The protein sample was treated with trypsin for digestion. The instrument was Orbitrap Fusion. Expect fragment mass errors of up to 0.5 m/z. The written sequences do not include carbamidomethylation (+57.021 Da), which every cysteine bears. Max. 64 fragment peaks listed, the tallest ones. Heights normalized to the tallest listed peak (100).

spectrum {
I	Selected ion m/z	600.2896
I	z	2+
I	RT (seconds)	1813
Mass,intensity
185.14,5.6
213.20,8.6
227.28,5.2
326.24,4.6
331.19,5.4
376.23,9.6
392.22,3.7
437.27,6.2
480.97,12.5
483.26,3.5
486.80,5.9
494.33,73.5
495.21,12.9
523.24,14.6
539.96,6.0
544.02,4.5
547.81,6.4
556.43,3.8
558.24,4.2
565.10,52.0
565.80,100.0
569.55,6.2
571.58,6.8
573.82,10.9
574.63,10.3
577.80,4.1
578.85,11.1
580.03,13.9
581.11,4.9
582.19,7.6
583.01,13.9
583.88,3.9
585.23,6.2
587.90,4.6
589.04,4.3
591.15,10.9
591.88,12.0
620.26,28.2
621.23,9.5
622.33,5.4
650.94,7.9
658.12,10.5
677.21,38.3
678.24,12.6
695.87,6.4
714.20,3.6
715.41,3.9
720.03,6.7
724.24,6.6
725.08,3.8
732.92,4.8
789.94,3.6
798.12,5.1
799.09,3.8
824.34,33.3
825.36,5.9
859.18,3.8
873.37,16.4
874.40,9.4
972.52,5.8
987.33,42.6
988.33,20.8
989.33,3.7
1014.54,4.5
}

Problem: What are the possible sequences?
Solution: {"IVYFGPMGCR": "99%"}

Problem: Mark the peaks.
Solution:
* 185.14 = a2
* 213.20 = b2
* 376.23 = b3
* 392.22 = y3
* 494.33 = y8^2
* 523.24 = b4 or y4
* 580.03 = b5
* 581.11 = b5 13C
* 591.15 = precursor-H2O^2
* 620.26 = y5
* 621.23 = y5 13C
* 677.21 = y6
* 678.24 = y6 13C
* 824.34 = y7
* 825.36 = y7 13C
* 987.33 = y8
* 988.33 = y8 13C